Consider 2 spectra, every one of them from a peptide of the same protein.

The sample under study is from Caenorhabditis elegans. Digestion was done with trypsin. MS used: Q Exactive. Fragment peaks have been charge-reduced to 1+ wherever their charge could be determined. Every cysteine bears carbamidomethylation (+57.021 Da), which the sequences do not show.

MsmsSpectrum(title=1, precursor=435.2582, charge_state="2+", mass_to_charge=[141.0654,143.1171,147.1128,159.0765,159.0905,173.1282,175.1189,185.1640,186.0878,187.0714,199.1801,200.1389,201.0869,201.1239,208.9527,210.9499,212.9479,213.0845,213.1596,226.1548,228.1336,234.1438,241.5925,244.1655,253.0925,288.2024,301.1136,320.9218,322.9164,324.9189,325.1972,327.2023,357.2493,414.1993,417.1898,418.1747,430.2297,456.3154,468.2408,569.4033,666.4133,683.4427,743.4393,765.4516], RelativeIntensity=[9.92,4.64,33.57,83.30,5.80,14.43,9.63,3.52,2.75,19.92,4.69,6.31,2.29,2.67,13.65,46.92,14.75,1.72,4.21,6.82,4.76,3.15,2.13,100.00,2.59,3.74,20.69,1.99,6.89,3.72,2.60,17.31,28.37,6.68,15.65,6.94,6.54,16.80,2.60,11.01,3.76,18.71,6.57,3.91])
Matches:
#1 DANLVLPK (0.99)
Peak assignments:
y1	147.11
a2	159.08
int. LV-28	185.16
int. AN	186.09
b2	187.07
int. NL-28	200.14
int. LV	213.16
y2-18	226.15
int. NL	228.13
y2	244.17
b3	301.11
int. NLV	327.20
y3	357.25
b4	414.20
y4	456.32
y5	569.40
y6-17	666.41
y6	683.44

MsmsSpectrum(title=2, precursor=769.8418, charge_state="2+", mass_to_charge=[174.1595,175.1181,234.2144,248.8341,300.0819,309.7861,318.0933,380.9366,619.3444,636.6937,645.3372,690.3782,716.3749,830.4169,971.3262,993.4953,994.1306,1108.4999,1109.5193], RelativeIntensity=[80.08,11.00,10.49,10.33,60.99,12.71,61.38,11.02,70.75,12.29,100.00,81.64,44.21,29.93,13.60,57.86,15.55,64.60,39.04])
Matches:
#1 DSDLDYNAPLMER (0.99)
Peak assignments:
y1	175.12
b3-18	300.08
b3	318.09
y5	645.34
y6	716.37
y7	830.42
y9	1108.50

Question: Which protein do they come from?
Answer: Mediator of RNA polymerase II transcription subunit 12 (dpy-22, Q20497).